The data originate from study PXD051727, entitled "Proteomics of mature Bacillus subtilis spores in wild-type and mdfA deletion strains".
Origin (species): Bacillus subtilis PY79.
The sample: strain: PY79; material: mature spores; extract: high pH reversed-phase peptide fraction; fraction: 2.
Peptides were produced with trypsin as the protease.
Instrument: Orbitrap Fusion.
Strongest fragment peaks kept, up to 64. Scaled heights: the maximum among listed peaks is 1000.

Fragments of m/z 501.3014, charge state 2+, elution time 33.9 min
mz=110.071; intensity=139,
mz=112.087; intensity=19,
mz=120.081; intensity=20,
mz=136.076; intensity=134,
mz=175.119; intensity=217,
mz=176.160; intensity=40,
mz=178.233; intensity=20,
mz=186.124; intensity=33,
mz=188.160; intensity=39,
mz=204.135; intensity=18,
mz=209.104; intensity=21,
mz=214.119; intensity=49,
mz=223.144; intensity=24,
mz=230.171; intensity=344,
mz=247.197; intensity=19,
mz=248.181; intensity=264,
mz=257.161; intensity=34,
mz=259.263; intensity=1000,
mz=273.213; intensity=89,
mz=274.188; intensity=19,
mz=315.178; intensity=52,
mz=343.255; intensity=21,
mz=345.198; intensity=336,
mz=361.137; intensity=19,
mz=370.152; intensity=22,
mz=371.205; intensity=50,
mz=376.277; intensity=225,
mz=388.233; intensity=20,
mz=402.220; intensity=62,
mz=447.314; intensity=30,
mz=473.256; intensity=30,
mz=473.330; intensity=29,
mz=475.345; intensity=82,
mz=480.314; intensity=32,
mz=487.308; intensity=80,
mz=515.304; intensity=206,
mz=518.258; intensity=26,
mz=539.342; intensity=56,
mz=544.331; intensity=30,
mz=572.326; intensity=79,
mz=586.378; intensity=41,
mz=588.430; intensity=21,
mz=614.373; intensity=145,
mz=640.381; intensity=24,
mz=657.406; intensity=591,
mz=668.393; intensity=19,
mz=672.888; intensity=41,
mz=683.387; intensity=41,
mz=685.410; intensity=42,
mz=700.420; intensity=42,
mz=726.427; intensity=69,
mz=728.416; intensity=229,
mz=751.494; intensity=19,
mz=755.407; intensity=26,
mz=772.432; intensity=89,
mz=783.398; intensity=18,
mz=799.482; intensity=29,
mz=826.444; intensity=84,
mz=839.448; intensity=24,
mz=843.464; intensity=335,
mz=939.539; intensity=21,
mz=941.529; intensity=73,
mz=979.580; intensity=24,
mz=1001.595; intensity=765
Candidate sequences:
* [TMT6plex]-N[Deamidated]GIVNVR: 0.99
Molecular formula: C40[13C]4H77N12[15N]O13
Theoretical neutral mass: 1000.5868 Da
Share of listed intensity explained: 46%
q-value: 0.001
Marked peaks:
mz=110.071; intensity=139; id=none,
mz=112.087; intensity=19; id=R-NH3 immonium,
mz=120.081; intensity=20; id=none,
mz=136.076; intensity=134; id=none,
mz=175.119; intensity=217; id=y1,
mz=176.160; intensity=40; id=none,
mz=178.233; intensity=20; id=none,
mz=186.124; intensity=33; id=none,
mz=188.160; intensity=39; id=none,
mz=204.135; intensity=18; id=none,
mz=209.104; intensity=21; id=none,
mz=214.119; intensity=49; id=none,
mz=223.144; intensity=24; id=none,
mz=230.171; intensity=344; id=whole tag,
mz=247.197; intensity=19; id=none,
mz=248.181; intensity=264; id=none,
mz=257.161; intensity=34; id=y2-NH3,
mz=259.263; intensity=1000; id=none,
mz=273.213; intensity=89; id=none,
mz=274.188; intensity=19; id=y2,
mz=315.178; intensity=52; id=none,
mz=343.255; intensity=21; id=none,
mz=345.198; intensity=336; id=b1,
mz=361.137; intensity=19; id=none,
mz=370.152; intensity=22; id=none,
mz=371.205; intensity=50; id=y3-NH3,
mz=376.277; intensity=225; id=none,
mz=388.233; intensity=20; id=y3,
mz=402.220; intensity=62; id=b2,
mz=447.314; intensity=30; id=none,
mz=473.256; intensity=30; id=none,
mz=473.330; intensity=29; id=none,
mz=475.345; intensity=82; id=none,
mz=480.314; intensity=32; id=none,
mz=487.308; intensity=80; id=none,
mz=515.304; intensity=206; id=b3,
mz=518.258; intensity=26; id=none,
mz=539.342; intensity=56; id=none,
mz=544.331; intensity=30; id=none,
mz=572.326; intensity=79; id=none,
mz=586.378; intensity=41; id=a4,
mz=588.430; intensity=21; id=none,
mz=614.373; intensity=145; id=b4,
mz=640.381; intensity=24; id=y6-NH3,
mz=657.406; intensity=591; id=y6,
mz=668.393; intensity=19; id=none,
mz=672.888; intensity=41; id=none,
mz=683.387; intensity=41; id=none,
mz=685.410; intensity=42; id=none,
mz=700.420; intensity=42; id=a5,
mz=726.427; intensity=69; id=none,
mz=728.416; intensity=229; id=b5,
mz=751.494; intensity=19; id=none,
mz=755.407; intensity=26; id=none,
mz=772.432; intensity=89; id=none,
mz=783.398; intensity=18; id=none,
mz=799.482; intensity=29; id=none,
mz=826.444; intensity=84; id=none,
mz=839.448; intensity=24; id=none,
mz=843.464; intensity=335; id=none,
mz=939.539; intensity=21; id=none,
mz=941.529; intensity=73; id=none,
mz=979.580; intensity=24; id=none,
mz=1001.595; intensity=765; id=parent